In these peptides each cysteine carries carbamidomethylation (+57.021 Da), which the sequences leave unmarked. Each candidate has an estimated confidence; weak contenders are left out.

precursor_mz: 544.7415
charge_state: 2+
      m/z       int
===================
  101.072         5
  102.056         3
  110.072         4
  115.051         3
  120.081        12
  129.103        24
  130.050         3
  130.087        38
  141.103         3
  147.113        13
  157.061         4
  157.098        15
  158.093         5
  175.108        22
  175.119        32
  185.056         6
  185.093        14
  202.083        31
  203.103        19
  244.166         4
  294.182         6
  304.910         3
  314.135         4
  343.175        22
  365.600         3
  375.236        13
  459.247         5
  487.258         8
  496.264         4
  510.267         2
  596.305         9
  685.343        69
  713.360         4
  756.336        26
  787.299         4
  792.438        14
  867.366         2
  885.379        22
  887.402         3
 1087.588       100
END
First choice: TTECSNTFK selected as M+1 [fairly confident]; SNSDPEFHR [doubtful]
Modifications: only the fixed ones
Chemical formula: C44H70N12O18S
Calculated monoisotopic mass: 1086.4652 Da
Share of listed intensity explained: 37%
Backbone bonds with an ion: 5 of 8
Precursor neutral mass: 1087.468 Da (M+1 peak)
Order not fixed by the main ion series: S5-T7
Fragment assignments for the first candidate: 147.11 (y1), 294.18 (y2), 596.31 (y5), 756.34 (y6), 885.38 (y7), 203.10 (b2), 129.10 (y1-18), 130.09 (y1-17), 867.37 (y7-18), 185.09 (b2-18), 314.14 (b3-18), 175.11 (a2), 102.06 (immonium E), 120.08 (immonium F)

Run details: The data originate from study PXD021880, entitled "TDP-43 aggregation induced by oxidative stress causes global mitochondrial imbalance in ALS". The specimen is from Mus musculus. The peptides come from proteins digested with trypsin. The peptides were measured on Q Exactive HF. Fragment peaks have been charge-reduced to 1+ wherever their charge could be determined.